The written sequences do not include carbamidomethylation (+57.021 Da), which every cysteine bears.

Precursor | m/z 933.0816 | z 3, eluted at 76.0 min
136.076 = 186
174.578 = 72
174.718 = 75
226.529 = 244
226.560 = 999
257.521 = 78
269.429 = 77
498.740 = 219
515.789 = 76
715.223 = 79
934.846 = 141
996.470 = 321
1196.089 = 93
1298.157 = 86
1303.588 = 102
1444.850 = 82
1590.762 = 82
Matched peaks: [(996.470, "y(8)"), (498.740, "y(8)^2"), (1303.588, "y(11)"), (136.076, "Y immonium")]
Plausible peptides:
1. GAGLGGWM(ox)NMENFISGYPGCEHQIR [outside chance, 30%]
2. GAGLGGWMNM(ox)ENFISGYPGCEHQIR [outside chance, 30%]
3. another sequence or form [uncertain, 40%]
The doubt is over which residue is modified.
Neutral mass: 2796.223 Da

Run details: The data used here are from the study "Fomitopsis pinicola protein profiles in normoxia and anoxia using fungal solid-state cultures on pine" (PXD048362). Species of origin: Fomitopsis pinicola. Enzymatic digestion was performed using trypsin. Instrument | Orbitrap Exploris 480.